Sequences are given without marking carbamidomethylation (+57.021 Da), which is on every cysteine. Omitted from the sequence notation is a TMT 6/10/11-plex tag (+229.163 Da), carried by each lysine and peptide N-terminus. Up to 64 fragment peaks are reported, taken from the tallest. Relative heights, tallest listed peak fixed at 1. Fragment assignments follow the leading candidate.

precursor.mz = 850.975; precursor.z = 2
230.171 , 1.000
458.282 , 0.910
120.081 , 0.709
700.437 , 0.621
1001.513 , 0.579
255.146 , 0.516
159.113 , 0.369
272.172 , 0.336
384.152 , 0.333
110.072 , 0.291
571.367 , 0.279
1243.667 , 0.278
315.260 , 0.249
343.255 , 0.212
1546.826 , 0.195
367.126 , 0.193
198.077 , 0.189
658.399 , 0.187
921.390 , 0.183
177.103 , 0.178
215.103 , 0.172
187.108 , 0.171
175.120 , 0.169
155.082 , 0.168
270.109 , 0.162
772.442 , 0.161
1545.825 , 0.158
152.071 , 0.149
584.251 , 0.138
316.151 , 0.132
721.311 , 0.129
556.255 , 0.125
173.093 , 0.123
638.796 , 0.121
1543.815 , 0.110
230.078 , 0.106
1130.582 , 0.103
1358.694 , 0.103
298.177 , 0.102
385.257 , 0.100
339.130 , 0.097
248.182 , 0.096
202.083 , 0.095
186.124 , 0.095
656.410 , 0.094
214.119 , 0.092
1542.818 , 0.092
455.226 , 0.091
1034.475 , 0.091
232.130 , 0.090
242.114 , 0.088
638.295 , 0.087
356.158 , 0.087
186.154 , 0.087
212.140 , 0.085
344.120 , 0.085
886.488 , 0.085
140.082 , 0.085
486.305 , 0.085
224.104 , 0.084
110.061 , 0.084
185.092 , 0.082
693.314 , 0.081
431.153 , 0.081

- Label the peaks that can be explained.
  175.120 [y1], 272.172 [y2], 385.257 [y3], 486.305 [y4], 700.437 [y6], 1130.582 [y10], 1243.667 [y11], 1358.694 [y12], 343.255 [b1], 458.282 [b2], 571.367 [b3], 658.399 [b4], 772.442 [b5], 886.488 [b6], 1001.513 [b7], 255.146 [y2-NH3], 315.260 [a1], 316.151 [int(DLS)], 344.120 [int(NNN(+0.98))], 431.153 [int(SNNN(+0.98))], 230.171 [intact tag]

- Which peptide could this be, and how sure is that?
  LDLSNNN(+0.98)LTTLPR
Certainty: 0.99

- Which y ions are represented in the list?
  y1, y2, y3, y4, y6, y10, y11 and y12.

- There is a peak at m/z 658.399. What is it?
  m/z 658.399 is assigned as b4, that is, the first 4 residues (LDLS), charge 1+.